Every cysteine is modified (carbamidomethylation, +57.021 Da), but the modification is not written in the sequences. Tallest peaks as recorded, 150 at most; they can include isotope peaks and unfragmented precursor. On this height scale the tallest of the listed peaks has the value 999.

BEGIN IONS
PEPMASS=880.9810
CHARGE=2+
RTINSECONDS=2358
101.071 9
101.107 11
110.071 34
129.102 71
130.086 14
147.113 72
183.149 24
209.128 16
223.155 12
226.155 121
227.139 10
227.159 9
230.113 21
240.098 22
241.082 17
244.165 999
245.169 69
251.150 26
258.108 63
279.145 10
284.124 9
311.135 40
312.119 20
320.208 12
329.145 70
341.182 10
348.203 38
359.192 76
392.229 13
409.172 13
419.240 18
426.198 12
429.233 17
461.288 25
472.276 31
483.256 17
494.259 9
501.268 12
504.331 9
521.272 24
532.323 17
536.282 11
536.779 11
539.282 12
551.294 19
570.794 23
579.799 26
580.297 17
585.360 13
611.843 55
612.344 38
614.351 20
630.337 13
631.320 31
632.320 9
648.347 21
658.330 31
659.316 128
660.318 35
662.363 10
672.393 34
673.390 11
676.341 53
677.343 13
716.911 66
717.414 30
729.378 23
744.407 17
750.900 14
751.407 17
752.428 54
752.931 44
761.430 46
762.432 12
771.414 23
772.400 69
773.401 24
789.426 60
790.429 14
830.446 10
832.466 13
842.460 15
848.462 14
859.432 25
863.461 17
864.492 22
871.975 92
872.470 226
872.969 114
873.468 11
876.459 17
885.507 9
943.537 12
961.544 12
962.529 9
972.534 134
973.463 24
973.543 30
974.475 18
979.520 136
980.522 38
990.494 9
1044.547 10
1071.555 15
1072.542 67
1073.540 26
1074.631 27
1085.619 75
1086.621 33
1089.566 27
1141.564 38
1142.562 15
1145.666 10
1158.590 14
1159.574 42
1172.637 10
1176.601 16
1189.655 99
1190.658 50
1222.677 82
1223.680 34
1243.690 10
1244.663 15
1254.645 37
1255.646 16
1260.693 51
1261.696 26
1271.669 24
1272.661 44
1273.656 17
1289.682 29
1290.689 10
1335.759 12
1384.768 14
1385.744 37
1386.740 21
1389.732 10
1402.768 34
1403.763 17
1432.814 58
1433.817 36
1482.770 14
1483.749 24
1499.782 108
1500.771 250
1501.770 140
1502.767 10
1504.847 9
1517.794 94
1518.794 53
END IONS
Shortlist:
1) QEAPIHISNVSLIDPK (confidence 0.99)
Modifications: none
Chemical formula: C78H129N21O25
Precursor mass error: +0.3 ppm
Matched intensity: 82%
From protein: Large ribosomal subunit protein uL24 (rplX, A0A0S3UJ97)
Position in protein: 69-84
Order taken from the database: Q1-E2
Explained peaks:
101.071 a1
101.107 immonium K
110.071 immonium H
129.102 y1-H2O
130.086 y1-NH3
147.113 y1
223.155 int(IH-CO)
226.155 y2-H2O
227.139 y2-NH3
227.159 y2-H2O isotope
230.113 a2
240.098 b2-H2O
241.082 b2-NH3
244.165 y2
245.169 y2 isotope
251.150 int(IH)
258.108 b2
311.135 b3-H2O
312.119 b3-NH3
329.145 b3
341.182 y3-H2O
348.203 int(PIH)
359.192 y3
409.172 b4-NH3
419.240 int(APIH)
426.198 b4
429.233 int(SLID)
461.288 int(PIHI)
472.276 y4
521.272 b5-H2O
536.282 b10-H2O^2
536.779 b10-H2O^2 isotope
539.282 b5
579.799 b11-H2O^2
580.297 b11-H2O^2 isotope
585.360 y5
611.843 y11^2
612.344 y11^2 isotope
648.347 a6
658.330 b6-H2O
659.316 b6-NH3
660.318 b6-NH3 isotope
662.363 int(PIHISN)
672.393 y6
676.341 b6
677.343 b6 isotope
716.911 y13^2
717.414 y13^2 isotope
752.428 y14^2
752.931 y14^2 isotope
761.430 a7
762.432 a7 isotope
771.414 b7-H2O
772.400 b7-NH3
773.401 b7-NH3 isotope
789.426 b7
790.429 b7 isotope
848.462 a8
859.432 b8-NH3
871.975 p-H2O^2
872.470 p-NH3^2
872.969 p-NH3^2 isotope
873.468 p-NH3^2 2nd isotope
876.459 b8
885.507 y8
972.534 y9
973.543 y9 isotope
990.494 b9
1071.555 b10-H2O
1072.542 b10-NH3
1073.540 b10-NH3 isotope
1085.619 y10
1086.621 y10 isotope
1089.566 b10
1158.590 b11-H2O
1159.574 b11-NH3
1176.601 b11
1222.677 y11
1223.680 y11 isotope
1261.696 a12
1271.669 b12-H2O
1272.661 b12-NH3
1273.656 b12-NH3 isotope
1289.682 b12
1290.689 b12 isotope
1335.759 y12
1384.768 b13-H2O
1385.744 b13-NH3
1386.740 b13-NH3 isotope
1402.768 b13
1403.763 b13 isotope
1432.814 y13
1433.817 y13 isotope
1499.782 b14-H2O
1500.771 b14-NH3
1501.770 b14-NH3 isotope
1502.767 b14-NH3 2nd isotope
1517.794 b14
1518.794 b14 isotope

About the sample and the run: Organism: Prevotella intermedia ATCC 25611 = DSM 20706. Digest: trypsin. The measurements were made on Orbitrap Fusion Lumos.